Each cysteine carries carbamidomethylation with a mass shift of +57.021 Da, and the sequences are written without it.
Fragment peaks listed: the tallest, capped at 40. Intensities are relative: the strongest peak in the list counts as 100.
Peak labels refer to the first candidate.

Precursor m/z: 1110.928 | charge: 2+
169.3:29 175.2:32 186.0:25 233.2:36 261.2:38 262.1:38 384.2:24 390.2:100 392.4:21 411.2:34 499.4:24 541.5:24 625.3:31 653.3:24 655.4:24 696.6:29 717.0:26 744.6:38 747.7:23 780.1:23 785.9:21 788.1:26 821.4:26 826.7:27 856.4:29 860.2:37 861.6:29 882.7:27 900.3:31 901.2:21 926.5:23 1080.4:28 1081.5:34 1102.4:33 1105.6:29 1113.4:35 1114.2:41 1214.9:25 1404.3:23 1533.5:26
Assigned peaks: 175.2 (y1 +R), 625.3 (y5), 900.3 (y7 +CD), 1113.4 (y9 +NV), 1533.5 (y12 +ECM), 860.2 (y14^2+ +NA), 261.2 (b2 +M(+15.99)I), 390.2 (b3 +E), 233.2 (a2), 1080.4 (a9), 1102.4 (parent-18^2+), 901.2 (y7 isotope)
First choice: M(+15.99)IEINAECMNVCDM(+15.99)GMDR 0.55; else M(+15.99)IEINAECMNVCDMGM(+15.99)DR 0.45
Localization is not certain.
Neutral mass: 2219.841 Da

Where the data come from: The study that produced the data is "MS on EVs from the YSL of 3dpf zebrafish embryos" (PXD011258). Material from Danio rerio was analysed. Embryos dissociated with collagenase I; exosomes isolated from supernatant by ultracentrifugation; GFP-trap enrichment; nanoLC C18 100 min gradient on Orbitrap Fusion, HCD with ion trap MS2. Sample details: material: extracellular vesicles. Enzyme: trypsin. Fragmentation: HCD; instrument: LTQ Orbitrap. Fragments were measured at unit resolution, so match them within 0.5 m/z.